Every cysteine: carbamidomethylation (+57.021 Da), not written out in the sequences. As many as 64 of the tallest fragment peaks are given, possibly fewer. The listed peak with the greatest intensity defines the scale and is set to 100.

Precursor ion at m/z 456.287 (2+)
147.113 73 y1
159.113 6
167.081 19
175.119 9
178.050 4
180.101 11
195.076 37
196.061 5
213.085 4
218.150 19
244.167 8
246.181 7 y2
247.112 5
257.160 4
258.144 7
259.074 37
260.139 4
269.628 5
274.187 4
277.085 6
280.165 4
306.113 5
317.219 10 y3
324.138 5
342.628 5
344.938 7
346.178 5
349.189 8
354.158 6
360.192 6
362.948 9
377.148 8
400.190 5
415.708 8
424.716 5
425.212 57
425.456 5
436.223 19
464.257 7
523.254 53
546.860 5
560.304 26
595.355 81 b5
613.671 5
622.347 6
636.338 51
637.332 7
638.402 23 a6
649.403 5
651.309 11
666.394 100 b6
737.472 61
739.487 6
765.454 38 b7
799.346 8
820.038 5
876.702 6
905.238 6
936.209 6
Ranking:
1. RPVLEAVK - 0.75

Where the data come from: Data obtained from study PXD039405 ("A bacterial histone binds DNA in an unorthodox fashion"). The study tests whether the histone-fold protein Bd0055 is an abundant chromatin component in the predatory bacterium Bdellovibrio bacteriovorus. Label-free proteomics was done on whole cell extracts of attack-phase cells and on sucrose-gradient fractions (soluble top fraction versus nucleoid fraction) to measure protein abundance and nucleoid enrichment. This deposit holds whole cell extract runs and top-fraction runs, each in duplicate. The sample: organism: Bdellovibrio bacteriovorus; material: cells; extract: whole cell extract; method: Q Exactive, HCD, 120 min gradient. Digestion was done with trypsin. Method used for fragmentation: HCD.